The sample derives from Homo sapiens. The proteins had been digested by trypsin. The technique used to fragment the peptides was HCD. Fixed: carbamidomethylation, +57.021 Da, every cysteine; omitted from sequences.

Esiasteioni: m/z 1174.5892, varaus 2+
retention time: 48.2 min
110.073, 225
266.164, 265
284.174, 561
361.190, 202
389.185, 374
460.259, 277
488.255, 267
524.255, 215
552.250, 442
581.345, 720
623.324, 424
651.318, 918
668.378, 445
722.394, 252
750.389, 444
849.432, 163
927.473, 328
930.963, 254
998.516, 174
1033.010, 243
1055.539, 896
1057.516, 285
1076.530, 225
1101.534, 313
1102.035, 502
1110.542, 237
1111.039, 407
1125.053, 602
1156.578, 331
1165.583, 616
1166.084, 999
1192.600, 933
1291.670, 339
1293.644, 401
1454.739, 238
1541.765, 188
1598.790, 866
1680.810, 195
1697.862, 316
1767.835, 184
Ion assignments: 284.174 -> y2, 581.345 -> y5, 668.378 -> y6, 927.473 -> y8, 998.516 -> y9, 1055.539 -> y10, 1192.600 -> y11, 1291.670 -> y12, 1454.739 -> y13, 1541.765 -> y14, 1598.790 -> y15, 1697.862 -> y16, 849.432 -> y16++, 930.963 -> y17++, 1076.530 -> y20++, 1125.053 -> y21++, 488.255 -> b5, 651.318 -> b6, 750.389 -> b7, 1057.516 -> b10, 1156.578 -> b11, 1293.644 -> b12, 1680.810 -> b16, 1767.835 -> b17, 1033.010 -> b20++, 1101.534 -> b21++, 266.164 -> y2-H2O, 460.259 -> a5, 623.324 -> a6, 722.394 -> a7, 1165.583 -> precursor-H2O++, 1166.084 -> precursor-NH3++, 389.185 -> int(PSGF), 552.250 -> int(PSGFY), 110.073 -> H immonium, 1102.035 -> b21++ iso1
Possible identities:
1. VPSGFYVGSYVHGAMQSPSLHK, near certain
Modified residues: none
Formula: C107H158N28O30S
Theoretical neutral mass: 2347.1419 Da
Error: +9.3 ppm
Explained intensity: 93%
Bond coverage: 16 of 21
Organism: Homo sapiens
Measured neutral mass: 2347.164 Da